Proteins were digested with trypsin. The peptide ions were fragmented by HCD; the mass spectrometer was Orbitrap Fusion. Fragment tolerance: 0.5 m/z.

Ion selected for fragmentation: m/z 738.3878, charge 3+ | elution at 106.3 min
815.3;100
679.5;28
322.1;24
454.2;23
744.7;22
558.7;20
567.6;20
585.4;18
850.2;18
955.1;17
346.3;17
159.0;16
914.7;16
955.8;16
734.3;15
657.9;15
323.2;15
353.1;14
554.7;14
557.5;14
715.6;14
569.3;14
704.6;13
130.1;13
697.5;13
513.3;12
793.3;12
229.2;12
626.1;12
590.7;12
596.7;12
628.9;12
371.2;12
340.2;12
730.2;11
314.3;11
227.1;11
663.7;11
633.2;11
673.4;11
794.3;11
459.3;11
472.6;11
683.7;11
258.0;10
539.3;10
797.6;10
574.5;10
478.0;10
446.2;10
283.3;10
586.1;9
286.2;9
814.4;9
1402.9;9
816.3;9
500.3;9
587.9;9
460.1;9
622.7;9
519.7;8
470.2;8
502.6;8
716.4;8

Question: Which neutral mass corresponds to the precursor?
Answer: 2212.142 Da. Working: subtract the proton mass 1.00728 from the m/z, then multiply by 3.

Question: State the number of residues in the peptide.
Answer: The peptide has 21 residues.

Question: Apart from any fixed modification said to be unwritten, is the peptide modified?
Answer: No, there is none to report.

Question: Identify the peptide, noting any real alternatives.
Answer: LDGISVPESWSQVAADVLAQK
Match confidence: almost certain

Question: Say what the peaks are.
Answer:
815.3	y15²⁺
744.7	y7
585.4	b6
346.3	y3
914.7	y9
229.2	b2
673.4	y6
459.3	y4
797.6	y8-H2O
286.2	b3
1402.9	y13